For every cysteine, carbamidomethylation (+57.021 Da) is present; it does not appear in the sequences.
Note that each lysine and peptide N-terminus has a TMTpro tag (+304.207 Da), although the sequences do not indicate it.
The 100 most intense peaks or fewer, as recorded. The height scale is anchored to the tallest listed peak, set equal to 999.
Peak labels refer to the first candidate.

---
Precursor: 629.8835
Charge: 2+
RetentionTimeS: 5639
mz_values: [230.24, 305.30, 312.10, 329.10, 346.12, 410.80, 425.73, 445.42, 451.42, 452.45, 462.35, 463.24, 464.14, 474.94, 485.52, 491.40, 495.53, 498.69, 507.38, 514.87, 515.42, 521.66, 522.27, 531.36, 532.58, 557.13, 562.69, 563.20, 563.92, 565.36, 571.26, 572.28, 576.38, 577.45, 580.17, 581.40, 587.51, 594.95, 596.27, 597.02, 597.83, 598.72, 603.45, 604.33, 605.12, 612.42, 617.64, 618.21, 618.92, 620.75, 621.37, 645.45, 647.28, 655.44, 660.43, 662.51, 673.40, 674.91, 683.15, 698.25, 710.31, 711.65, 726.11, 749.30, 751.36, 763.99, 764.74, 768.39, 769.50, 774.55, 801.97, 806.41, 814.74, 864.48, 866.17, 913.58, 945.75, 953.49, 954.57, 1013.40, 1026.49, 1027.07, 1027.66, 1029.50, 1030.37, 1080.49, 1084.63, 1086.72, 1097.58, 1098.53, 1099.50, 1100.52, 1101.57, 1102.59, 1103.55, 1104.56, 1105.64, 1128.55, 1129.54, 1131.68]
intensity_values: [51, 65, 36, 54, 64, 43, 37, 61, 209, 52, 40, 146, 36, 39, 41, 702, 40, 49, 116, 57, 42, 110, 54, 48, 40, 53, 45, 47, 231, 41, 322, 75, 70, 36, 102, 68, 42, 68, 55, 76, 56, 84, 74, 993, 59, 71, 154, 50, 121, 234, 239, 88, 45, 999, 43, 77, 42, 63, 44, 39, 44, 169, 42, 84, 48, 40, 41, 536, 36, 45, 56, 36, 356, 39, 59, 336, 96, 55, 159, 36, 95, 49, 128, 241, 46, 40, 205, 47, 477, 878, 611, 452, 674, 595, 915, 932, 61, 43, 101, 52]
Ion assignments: 346.12 [y3]; 655.44 [y6]; 768.39 [y7]; 491.40 [b1]; 604.33 [b2]; 814.74 [b4]; 913.58 [b5]; 1027.66 [b6]; 1084.63 [b7]; 463.24 [a1]; 576.38 [a2]; 673.40 [a3]; 620.75 [prec-H2O²⁺]; 769.50 [y7 M+1]
Best hit: WIPLVNGR [98%]
Modifications: only the fixed ones
Theoretical neutral mass: 1257.7518 Da
Intensity explained: 30%
Observed mass: 1257.752 Da
Stretches of unproven order: P3-L4

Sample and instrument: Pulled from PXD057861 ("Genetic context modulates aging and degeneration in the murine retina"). The specimen is from Mus musculus. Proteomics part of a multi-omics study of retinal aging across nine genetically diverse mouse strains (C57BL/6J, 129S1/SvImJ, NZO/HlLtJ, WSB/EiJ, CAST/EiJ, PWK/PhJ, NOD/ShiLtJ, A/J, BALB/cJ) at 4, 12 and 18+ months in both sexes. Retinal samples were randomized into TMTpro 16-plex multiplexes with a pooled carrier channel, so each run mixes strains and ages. Recorded for this sample: material: retina; mixed conditions: nine mouse strains at 4, 12 and 18 months, both sexes, plus pooled carrier channel. The proteins had been digested by trypsin. Spectra from Orbitrap Eclipse, fragmentation method CID. The fragment scans are low resolution (about ±0.5 m/z).